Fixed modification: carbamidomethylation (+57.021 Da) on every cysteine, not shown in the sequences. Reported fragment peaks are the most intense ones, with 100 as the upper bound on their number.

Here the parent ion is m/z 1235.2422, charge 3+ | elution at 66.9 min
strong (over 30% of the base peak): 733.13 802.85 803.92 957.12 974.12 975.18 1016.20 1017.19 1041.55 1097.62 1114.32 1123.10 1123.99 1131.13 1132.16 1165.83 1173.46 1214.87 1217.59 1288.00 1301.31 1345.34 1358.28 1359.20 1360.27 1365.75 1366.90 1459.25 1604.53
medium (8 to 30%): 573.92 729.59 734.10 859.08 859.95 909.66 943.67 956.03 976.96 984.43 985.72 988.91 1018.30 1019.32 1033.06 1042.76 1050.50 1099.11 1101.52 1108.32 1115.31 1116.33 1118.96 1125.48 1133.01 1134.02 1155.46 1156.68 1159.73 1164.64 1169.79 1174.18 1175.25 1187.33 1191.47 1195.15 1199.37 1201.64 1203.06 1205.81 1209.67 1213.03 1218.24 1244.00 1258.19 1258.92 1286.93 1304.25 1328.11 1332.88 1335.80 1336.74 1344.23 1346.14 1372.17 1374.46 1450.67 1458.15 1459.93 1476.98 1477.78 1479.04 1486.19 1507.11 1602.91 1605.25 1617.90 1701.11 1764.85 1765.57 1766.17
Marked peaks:
ion	m/z
y6	733.13
y9 +PSV	1016.20
y10 +D	1131.13
y12 +GL	1301.31
y13 +G	1358.28
y15 +FV	1604.53
y17++ +TI	909.66
y21++	1123.10
y26++	1365.75
b5	573.92
b9	974.12
b14	1459.25
b20++	1050.50
b22++ +FV	1173.46
b25++ +GGL	1286.93
b29++	1486.19
b13 or b26++	1344.23
y6 isotope	734.10
b9 isotope	975.18
y10 isotope	1132.16
y13 isotope	1359.20
Best hit: APYQNTQGNPGESDPNNTTIFVGGLDPSVSDDQLR 90%
Elemental formula: C156H239N45O60 | Calculated monoisotopic mass: 3702.7034 Da | Bonds covered: 10 of 34 | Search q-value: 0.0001 | Observed mass: 3702.705 Da

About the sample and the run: Cleaved with trypsin. Precursors were fragmented using CID. Low-resolution MS/MS; allow 0.5 m/z on fragment masses.